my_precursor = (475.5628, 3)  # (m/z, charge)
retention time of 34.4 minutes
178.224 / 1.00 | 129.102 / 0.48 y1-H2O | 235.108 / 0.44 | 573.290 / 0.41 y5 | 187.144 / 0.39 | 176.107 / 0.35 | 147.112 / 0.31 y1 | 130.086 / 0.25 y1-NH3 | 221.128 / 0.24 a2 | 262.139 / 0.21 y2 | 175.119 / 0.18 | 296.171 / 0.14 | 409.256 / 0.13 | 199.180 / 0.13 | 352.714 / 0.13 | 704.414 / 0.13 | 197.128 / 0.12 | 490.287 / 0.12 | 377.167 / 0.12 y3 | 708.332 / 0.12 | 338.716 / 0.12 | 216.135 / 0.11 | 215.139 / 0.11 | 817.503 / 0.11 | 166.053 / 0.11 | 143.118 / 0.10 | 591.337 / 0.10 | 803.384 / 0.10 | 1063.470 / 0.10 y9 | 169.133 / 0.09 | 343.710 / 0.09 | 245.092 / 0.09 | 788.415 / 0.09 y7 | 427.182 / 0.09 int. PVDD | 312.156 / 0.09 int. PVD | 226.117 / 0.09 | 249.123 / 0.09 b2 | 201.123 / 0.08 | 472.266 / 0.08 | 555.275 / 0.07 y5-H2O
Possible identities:
1) FTIDC[+57.0215]SKPVDDK - 99%
Chemical formula: C61H97N15O22S
Precursor error: +0.9 ppm
Share of listed intensity explained: 35%
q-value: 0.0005
Precursor neutral mass: 1423.667 Da
Specificity: one end was not made by the enzyme

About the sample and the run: The sample analysed here came from Arabidopsis thaliana. Conditions of this sample: strain: Col-0; method: IP-MS, 140 min gradient, Orbitrap. The digestion used trypsin. Acquired with HCD fragmentation.